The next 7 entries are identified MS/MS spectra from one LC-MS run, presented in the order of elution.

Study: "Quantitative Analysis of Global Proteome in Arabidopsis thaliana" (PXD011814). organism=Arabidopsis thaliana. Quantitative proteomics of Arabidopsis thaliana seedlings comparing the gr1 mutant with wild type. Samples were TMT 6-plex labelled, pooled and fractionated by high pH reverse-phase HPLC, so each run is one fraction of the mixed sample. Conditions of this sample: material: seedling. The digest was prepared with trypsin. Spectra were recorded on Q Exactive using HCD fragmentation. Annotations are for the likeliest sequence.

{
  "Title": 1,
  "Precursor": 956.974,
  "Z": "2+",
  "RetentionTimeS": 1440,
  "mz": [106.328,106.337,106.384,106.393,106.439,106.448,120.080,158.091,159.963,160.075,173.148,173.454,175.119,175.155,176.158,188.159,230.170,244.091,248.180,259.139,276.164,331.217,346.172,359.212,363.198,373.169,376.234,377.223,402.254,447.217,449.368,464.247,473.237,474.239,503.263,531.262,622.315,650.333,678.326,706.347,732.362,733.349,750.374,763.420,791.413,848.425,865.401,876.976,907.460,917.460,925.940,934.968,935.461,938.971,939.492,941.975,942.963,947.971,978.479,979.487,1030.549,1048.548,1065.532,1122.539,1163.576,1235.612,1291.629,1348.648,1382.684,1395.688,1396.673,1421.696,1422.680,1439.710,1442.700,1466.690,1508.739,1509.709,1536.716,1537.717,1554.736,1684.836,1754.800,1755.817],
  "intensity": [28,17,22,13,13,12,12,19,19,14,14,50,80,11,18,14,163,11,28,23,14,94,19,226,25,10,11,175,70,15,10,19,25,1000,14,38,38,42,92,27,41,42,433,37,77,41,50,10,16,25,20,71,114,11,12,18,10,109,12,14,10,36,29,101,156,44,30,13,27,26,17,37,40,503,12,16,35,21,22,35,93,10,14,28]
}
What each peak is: imm(F) (120.08) | y_1-NH3 (158.09) | y_1 (175.12) | tag ion (230.17) | internal-DQ (244.09) | y_2-NH3 (259.14) | y_2 (276.16) | a_1 (331.22) | y_3-NH3 (346.17) | b_1 (359.21) | y_3 (363.20) | internal-GSID (373.17) | y_4-NH3 (447.22) | y_4 (464.25) | b_2 (474.24) | a_3 (503.26) | b_3 (531.26) | y_6 (622.32) | a_4 (650.33) | b_4 (678.33) | y_7-H2O (732.36) | y_7-NH3 (733.35) | y_7 (750.37) | a_5 (763.42) | b_5 (791.41) | b_6 (848.43) | y_8 (865.40) | b_7-H2O (917.46) | b_7 (935.46) | parent-H2O^2 (947.97) | y_9 (978.48) | y_9+i (979.49) | b_8-H2O (1030.55) | b_8 (1048.55) | y_10 (1065.53) | y_11 (1122.54) | b_9 (1163.58) | y_12 (1235.61) | b_10 (1291.63) | b_11 (1348.65) | y_13 (1382.68) | y_14-H2O (1421.70) | y_14-NH3 (1422.68) | y_14 (1439.71) | y_15-H2O (1536.72) | y_15-NH3 (1537.72) | y_15 (1554.74)
Ranked matches:
#1 (+229.16)-EN(+0.98)GFIGSIDQGTTSTR (almost certain)
Theoretical neutral mass: 1911.9377 Da
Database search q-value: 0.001

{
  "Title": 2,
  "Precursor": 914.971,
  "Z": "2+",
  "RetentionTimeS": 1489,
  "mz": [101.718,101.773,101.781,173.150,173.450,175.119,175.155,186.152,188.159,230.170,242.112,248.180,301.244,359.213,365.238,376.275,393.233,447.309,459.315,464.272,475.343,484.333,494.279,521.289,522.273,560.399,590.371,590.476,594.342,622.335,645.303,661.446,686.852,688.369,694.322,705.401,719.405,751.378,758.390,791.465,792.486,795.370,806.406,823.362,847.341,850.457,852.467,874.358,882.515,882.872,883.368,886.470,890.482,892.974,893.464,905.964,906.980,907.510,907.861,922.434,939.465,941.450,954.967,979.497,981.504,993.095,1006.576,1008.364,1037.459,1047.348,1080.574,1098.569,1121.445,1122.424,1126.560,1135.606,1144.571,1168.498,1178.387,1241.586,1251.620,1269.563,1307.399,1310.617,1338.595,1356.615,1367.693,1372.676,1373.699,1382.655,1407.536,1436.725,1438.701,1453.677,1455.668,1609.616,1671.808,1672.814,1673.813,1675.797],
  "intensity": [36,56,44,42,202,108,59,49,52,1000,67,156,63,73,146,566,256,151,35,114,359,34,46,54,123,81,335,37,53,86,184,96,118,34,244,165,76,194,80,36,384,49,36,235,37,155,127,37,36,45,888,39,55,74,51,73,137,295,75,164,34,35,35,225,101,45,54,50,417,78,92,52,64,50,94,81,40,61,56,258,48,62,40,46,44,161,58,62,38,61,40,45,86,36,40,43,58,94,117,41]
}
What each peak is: tag ion (230.17) | a_1 (365.24) | y_1 (376.28) | b_1 (393.23) | y_2 (447.31) | a_2 (494.28) | b_2 (522.27) | y_3 (560.40) | y_4 (661.45) | b_4 (694.32) | y_5 (792.49) | a_5 (795.37) | b_5 (823.36) | y_6-NH3 (890.48) | parent-H2O^2 (905.96) | y_6 (907.51) | b_6 (922.43) | y_7 (1006.58) | b_7 (1037.46) | y_8 (1135.61) | b_8 (1168.50) | b_9 (1269.56) | b_10 (1382.66) | y_11 (1436.73) | b_11 (1453.68)
Ranked matches:
#1 (+229.16)-YEGDEVN(+0.98)MTLAK(+229.16) (almost certain)
Theoretical neutral mass: 1827.9330 Da
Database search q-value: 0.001

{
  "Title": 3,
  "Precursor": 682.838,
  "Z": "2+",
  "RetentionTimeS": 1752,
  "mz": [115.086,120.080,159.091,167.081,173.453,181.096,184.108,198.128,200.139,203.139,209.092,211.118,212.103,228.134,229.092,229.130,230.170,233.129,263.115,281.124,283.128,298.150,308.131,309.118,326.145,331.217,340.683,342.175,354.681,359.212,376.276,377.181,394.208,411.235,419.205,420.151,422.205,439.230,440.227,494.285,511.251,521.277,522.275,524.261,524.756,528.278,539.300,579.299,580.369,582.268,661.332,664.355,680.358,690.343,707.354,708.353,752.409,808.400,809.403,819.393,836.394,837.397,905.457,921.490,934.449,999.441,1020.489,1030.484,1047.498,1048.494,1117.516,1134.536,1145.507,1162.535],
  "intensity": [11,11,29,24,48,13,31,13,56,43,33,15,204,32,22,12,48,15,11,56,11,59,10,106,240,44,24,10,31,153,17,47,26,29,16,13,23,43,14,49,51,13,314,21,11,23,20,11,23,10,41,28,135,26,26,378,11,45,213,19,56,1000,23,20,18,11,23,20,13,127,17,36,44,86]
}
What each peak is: imm(W) (159.09) | internal-PN-CO (184.11) | internal-NL-CO (200.14) | y_2 (203.14) | internal-PN (212.10) | internal-NL (228.13) | internal-NN (229.09) | tag ion (230.17) | internal-PNN (326.15) | a_1 (331.22) | internal-NNL (342.18) | b_1 (359.21) | internal-PNNL (439.23) | a_2 (494.29) | y_5-NH3 (511.25) | b_2 (522.28) | y_5 (528.28) | a_3 (680.36) | b_3-H2O (690.34) | b_3 (708.35) | a_4 (809.40) | b_4-H2O (819.39) | b_4 (837.40) | b_5 (934.45) | b_6-H2O (1030.48) | b_6 (1048.49) | a_7 (1134.54) | b_7-NH3 (1145.51) | b_7 (1162.54)
Ranked matches:
#1 (+229.16)-EYWEPNNLA (almost certain)
Theoretical neutral mass: 1363.6611 Da
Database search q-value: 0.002

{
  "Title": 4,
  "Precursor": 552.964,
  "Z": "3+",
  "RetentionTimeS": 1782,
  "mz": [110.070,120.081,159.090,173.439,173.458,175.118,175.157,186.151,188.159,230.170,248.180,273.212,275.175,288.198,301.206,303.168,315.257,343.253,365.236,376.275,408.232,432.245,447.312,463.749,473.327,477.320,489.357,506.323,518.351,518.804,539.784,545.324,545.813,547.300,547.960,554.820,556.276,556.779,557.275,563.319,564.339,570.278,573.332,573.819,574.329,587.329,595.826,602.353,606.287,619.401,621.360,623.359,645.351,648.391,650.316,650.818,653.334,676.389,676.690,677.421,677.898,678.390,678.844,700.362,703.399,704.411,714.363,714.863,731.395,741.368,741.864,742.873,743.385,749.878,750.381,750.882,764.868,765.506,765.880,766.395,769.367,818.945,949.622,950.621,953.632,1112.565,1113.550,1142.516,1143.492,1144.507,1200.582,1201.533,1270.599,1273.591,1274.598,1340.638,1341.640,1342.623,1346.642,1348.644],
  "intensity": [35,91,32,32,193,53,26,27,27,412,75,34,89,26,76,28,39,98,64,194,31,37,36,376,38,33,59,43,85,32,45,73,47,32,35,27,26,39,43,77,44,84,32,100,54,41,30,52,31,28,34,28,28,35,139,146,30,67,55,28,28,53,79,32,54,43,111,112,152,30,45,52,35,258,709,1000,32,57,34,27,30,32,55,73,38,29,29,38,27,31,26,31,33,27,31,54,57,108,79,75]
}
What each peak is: imm(W) (159.09) | tag ion (230.17) | a_1 (273.21) | b_1 (301.21) | y_1 (376.28) | b_2 (432.25) | y_2 (447.31) | y_6^2 (463.75) | y_3 (518.35) | b_3 (545.32) | y_8^2 (556.78) | y_8^2+i (557.28) | b_4 (602.35) | y_10^2 (678.84) | a_5 (703.40) | b_5 (731.40) | y_8 (1112.57)
Ranked matches:
#1 (+229.16)-AMLGEWAEAAK(+229.16) with a sodium ion in place of a proton (+21.982 Da) (unlocalised) (highly likely)

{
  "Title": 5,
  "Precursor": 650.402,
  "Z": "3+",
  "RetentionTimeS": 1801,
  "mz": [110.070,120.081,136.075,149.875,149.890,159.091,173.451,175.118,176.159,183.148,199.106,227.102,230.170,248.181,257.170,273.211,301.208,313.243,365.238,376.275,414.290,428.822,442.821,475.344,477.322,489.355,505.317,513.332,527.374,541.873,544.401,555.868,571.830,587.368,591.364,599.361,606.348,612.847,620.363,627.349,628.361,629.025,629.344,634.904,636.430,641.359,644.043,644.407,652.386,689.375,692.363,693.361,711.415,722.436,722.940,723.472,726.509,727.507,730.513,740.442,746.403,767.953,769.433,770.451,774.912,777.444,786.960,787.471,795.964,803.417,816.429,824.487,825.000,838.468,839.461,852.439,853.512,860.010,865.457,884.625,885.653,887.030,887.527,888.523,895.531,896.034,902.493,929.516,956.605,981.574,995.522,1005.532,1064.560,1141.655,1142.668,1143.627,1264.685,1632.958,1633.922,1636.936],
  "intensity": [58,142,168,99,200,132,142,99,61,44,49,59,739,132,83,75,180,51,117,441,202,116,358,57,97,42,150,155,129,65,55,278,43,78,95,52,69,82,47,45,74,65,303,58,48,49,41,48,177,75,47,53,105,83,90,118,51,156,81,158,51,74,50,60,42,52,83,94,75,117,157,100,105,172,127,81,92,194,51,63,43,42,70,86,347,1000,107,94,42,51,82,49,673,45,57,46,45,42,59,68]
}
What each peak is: imm(F) (120.08) | imm(W) (159.09) | tag ion (230.17) | a_1 (273.21) | b_1 (301.21) | y_1 (376.28) | b_2 (414.29) | b_4^2 (442.82) | y_2 (505.32) | b_3 (527.37) | b_6^2 (555.87) | y_3 (652.39) | y_7^2 (711.42) | b_8^2 (722.44) | b_8^2+i (722.94) | y_8^2 (767.95) | b_9^2 (786.96) | y_9^2 (824.49) | y_4 (838.47) | b_4 (884.63) | y_6 (1064.56)
Ranked matches:
#1 (+229.16)-ALLK(+229.16)PEWFEK(+229.16) picked at isotope +1 (almost certain)
Theoretical neutral mass: 1947.1802 Da
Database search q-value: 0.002
Species: Arabidopsis thaliana

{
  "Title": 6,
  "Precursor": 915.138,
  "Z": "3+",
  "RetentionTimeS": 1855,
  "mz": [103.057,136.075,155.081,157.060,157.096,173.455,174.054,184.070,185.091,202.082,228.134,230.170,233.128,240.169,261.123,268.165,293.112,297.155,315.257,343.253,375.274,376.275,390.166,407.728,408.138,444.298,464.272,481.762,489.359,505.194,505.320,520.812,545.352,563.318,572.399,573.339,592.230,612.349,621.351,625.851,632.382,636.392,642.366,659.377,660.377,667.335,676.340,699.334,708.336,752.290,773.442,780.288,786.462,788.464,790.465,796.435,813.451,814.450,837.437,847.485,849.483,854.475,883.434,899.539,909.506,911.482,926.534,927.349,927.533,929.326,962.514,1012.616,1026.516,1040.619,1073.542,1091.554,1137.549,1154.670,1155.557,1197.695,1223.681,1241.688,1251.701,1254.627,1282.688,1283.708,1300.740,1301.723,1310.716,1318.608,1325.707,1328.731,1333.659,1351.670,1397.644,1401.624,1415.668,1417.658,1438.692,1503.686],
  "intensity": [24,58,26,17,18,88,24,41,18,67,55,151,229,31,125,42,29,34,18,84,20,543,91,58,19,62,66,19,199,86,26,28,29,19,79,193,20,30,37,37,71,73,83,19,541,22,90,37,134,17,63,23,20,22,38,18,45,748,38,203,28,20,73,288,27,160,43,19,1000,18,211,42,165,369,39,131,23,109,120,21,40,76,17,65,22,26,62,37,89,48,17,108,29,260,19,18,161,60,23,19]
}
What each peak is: imm(Y) (136.08) | internal-PG (155.08) | internal-SP-CO (157.10) | internal-NS-H2O (184.07) | internal-SP (185.09) | internal-NS (202.08) | internal-IN (228.13) | tag ion (230.17) | internal-PY-CO (233.13) | internal-PY (261.12) | internal-PGL (268.17) | internal-YE (293.11) | a_1 (315.26) | b_1 (343.25) | y_1 (376.28) | internal-PYE (390.17) | internal-YED (408.14) | b_2 (444.30) | y_2 (489.36) | internal-PYED (505.19) | a_3 (545.35) | y_3-CH4SO (572.40) | b_3 (573.34) | a_4 (632.38) | y_3 (636.39) | b_4-H2O (642.37) | b_4 (660.38) | y_9-CH4SO^2 (676.34) | y_9-H2O^2 (699.33) | y_9^2 (708.34) | y_4-CH4SO (790.47) | b_6-H2O (796.44) | b_6 (814.45) | y_4-NH3 (837.44) | y_5-CH4SO (847.49) | y_4 (854.48) | a_7 (899.54) | y_5 (911.48) | b_7 (927.53) | y_6-CH4SO (962.51) | a_8 (1012.62) | y_6 (1026.52) | b_8 (1040.62) | y_7-CH4SO (1091.55) | y_7-H2O (1137.55) | b_9 (1154.67) | y_7 (1155.56) | b_10-H2O (1223.68) | b_10 (1241.69) | b_11-H2O (1310.72) | y_8 (1318.61) | b_11 (1328.73) | y_9-CH4SO (1351.67) | y_9-H2O (1397.64) | y_9 (1415.67)
Ranked matches:
#1 (+229.16)-LTESPGLINSSPYEDGW(+31.99)M(+15.99)IK(+229.16) (highly likely)
Theoretical neutral mass: 2742.3828 Da
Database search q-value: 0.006

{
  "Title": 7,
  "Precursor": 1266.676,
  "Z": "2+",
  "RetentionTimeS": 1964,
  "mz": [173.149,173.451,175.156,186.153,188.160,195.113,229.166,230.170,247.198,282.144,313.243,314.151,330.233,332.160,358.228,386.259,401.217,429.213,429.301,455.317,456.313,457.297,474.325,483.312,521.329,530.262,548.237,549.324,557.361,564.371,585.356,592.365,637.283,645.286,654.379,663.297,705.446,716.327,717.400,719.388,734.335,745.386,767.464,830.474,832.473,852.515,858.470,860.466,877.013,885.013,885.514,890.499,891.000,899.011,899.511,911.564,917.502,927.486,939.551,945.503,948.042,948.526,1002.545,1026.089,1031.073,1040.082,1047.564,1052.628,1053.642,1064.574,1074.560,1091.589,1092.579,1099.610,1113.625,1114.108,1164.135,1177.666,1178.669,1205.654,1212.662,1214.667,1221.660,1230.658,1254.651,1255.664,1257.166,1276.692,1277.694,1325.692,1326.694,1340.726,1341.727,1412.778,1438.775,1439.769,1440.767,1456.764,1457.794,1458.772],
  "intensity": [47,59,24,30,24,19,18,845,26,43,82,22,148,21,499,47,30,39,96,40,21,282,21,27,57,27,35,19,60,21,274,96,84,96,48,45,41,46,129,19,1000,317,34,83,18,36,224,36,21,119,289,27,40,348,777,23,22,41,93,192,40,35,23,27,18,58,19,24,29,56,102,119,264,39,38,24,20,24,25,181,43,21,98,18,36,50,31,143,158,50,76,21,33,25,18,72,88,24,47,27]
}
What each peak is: internal-PP (195.11) | tag ion (230.17) | internal-PPS (282.14) | internal-PSF-H2O (314.15) | a_1 (330.23) | internal-PSF (332.16) | b_1 (358.23) | internal-PPSF (429.21) | a_2 (429.30) | internal-K(+229.16)P (455.32) | b_2 (457.30) | internal-YK(+229.16) (521.33) | internal-PPSFT (530.26) | internal-PSFTD (548.24) | a_3 (557.36) | b_3 (585.36) | internal-AYK(+229.16) (592.37) | y_6 (637.28) | internal-PPSFTD (645.29) | internal-IAYK(+229.16) (705.45) | y_7-H2O (716.33) | y_7 (734.34) | b_4 (745.39) | a_5 (830.47) | b_5 (858.47) | b_11-NH3^2 (890.50) | b_11-NH3^2+i (891.00) | b_11^2 (899.01) | b_11^2+i (899.51) | a_6 (917.50) | b_6-H2O (927.49) | b_6 (945.50) | b_14-NH3^2 (1031.07) | a_7 (1064.57) | b_7-H2O (1074.56) | y_8 (1091.59) | b_7 (1092.58) | a_8 (1177.67) | a_8+i (1178.67) | b_8 (1205.65) | y_9 (1254.65) | y_9+i (1255.66) | parent-NH3^2 (1257.17) | b_9 (1276.69) | b_9+i (1277.69) | y_10 (1325.69) | y_10+i (1326.69) | y_11 (1438.78) | y_11+i (1439.77) | y_11+2i (1440.77)
Ranked matches:
#1 (+229.16)-QVQC(+57.02)ISFIAYK(+229.16)PPSFTDA picked at isotope +2 (almost certain)
Theoretical neutral mass: 2529.3343 Da